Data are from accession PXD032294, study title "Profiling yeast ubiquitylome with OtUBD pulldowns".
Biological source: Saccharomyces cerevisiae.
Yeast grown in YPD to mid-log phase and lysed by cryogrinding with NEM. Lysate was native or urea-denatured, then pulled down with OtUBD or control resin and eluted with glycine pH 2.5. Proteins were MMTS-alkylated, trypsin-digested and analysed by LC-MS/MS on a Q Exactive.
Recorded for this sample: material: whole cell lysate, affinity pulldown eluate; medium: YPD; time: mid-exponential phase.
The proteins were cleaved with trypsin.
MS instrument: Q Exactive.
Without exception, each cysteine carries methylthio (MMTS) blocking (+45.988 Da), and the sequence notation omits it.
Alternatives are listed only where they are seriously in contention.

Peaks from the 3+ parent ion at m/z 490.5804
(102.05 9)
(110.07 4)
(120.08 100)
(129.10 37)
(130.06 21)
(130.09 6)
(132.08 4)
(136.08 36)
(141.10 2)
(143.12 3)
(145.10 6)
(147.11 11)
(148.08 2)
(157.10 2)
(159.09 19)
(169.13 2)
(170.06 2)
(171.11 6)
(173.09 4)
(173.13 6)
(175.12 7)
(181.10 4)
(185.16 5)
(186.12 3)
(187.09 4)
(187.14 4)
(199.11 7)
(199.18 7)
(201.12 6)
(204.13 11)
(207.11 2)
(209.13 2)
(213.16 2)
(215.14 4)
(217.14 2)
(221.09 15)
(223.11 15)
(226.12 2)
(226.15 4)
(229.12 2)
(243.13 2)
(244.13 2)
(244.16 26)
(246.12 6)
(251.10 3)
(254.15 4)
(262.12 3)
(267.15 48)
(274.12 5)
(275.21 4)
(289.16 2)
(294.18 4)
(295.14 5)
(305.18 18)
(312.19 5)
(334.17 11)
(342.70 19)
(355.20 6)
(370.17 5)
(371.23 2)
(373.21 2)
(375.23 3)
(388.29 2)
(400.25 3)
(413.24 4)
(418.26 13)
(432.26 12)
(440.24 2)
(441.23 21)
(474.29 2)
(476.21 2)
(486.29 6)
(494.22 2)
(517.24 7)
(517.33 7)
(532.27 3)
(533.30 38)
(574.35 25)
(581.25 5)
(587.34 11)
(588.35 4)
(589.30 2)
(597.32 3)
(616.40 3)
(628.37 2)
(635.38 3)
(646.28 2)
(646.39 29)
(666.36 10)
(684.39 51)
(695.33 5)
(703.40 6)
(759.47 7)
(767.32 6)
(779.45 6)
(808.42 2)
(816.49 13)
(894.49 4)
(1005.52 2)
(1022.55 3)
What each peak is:
m/z 147.11: y1+ +K
m/z 204.13: y2+ +G
m/z 305.18: y3+ +T
m/z 418.26: y4+ +L
m/z 517.33: y5+ +V
m/z 574.35: y6+ +G
m/z 703.40: y7+ +E
m/z 251.10: b2+ +SY
m/z 494.22: b4+ +KN[Deamidated]
m/z 581.25: b5+ +S
m/z 129.10: y1-H2O+
m/z 130.09: y1-NH3+
m/z 186.12: y2-H2O+
m/z 400.25: y4-H2O+
m/z 201.12: y4-NH3++
m/z 181.10: b3-H2O++
m/z 476.21: b4-H2O+
m/z 223.11: a2+
m/z 371.23: int GVLT
m/z 517.24: int KN[Deamidated]SW
m/z 102.05: Imm-E
m/z 136.08: Imm-Y
m/z 159.09: Imm-W
Best candidate: SYKN[Deamidated]SWEGVLTGK
Assignment confidence: near certain, 98%
Modified residues: deamidation on N4 | Chemical formula: C66H100N16O22 | Mass error: -0.3 ppm | Intensity explained: 28% | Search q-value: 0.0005 | Measured neutral mass: 1468.719 Da